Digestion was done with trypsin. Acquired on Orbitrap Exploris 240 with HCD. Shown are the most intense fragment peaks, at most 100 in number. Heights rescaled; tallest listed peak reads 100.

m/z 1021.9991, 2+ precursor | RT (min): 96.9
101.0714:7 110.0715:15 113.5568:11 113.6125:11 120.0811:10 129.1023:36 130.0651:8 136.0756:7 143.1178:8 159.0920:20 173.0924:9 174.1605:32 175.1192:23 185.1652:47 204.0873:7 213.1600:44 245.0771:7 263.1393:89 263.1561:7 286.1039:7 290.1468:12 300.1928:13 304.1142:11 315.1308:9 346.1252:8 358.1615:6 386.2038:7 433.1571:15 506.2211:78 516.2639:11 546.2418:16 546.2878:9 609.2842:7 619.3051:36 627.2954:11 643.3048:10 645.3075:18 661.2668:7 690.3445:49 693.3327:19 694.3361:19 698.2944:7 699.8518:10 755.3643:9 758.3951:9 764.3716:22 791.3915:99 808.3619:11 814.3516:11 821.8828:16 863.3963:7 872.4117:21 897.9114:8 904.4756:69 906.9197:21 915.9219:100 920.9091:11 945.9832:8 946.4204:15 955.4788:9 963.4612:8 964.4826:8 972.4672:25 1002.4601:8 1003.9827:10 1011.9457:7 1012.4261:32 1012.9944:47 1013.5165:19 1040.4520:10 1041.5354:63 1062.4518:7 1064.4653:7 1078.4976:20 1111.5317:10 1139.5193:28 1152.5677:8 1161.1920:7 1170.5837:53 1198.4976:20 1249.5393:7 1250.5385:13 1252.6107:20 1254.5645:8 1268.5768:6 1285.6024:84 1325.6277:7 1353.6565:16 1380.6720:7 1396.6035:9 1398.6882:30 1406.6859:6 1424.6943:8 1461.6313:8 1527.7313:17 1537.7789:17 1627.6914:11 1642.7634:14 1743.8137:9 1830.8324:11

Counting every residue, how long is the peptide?
18 residues.

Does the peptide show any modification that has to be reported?
Yes, deamidation on Q9.

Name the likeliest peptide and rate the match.
ALTTEEIDQ(deam)HLTAISERD (confidence 99%)

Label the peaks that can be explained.
y2 at 290.1468, y4 at 506.2211, y5 at 619.3051, y6 at 690.3445, y7 at 791.3915, y8 at 904.4756, y9 at 1041.5354, y10 at 1170.5837, y11 at 1285.6024, y11 2+ at 643.3048, y12 at 1398.6882, y12 2+ at 699.8518, y13 at 1527.7313, y13 2+ at 764.3716, b5 at 516.2639, b6 at 645.3075, b7 at 758.3951, b9 at 1002.4601, b10 at 1139.5193, b11 at 1252.6107, b12 at 1353.6565, b13 at 1424.6943, b14 at 1537.7789, b17 2+ at 955.4788, y10-H2O at 1152.5677, y11-NH3 at 1268.5768, y12-H2O at 1380.6720, y13-H2O 2+ at 755.3643, b6-H2O at 627.2954, b13-H2O at 1406.6859, a10 at 1111.5317, prec-H2O 2+ at 1012.9944, int(TA) at 173.0924, int(DQ(deam)) at 245.0771, int(EID) at 358.1615, Imm-H at 110.0715